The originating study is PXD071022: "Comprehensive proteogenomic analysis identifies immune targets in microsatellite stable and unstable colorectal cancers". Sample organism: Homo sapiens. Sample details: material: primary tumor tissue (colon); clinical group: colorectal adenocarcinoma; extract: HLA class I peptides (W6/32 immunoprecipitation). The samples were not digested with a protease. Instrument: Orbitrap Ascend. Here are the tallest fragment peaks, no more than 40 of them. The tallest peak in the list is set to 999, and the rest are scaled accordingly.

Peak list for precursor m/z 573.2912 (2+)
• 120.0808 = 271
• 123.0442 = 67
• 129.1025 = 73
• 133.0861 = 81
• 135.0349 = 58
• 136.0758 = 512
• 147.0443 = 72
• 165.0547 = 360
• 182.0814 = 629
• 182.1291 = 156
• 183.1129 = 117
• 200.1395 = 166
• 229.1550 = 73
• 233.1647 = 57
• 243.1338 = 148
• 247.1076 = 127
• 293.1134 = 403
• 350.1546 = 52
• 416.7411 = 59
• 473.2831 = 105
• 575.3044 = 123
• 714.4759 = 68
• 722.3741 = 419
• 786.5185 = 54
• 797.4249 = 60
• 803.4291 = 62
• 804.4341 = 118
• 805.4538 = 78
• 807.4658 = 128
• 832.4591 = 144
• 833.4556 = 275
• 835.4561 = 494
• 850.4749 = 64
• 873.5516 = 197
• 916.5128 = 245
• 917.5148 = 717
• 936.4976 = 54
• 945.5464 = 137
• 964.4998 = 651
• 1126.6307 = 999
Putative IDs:
1. KLMAMFLEY: 99%
PTMs: none; Precursor mass error: +1.5 ppm; Share of listed intensity explained: 44%; Protein: ER degradation-enhancing alpha-mannosidase-like protein 2 (EDEM2, Q9BV94); Taxon: Homo sapiens; Measured neutral mass: 1144.568 Da
Fragment ions: 120.0808 [imm F], 136.0758 [imm Y], 182.0814 [y1], 243.1338 [LE internal], 293.1134 [y2-H2O], 350.1546 [AMF internal], 575.3044 [b5], 722.3741 [b6], 807.4658 [a7], 835.4561 [b7], 964.4998 [b8]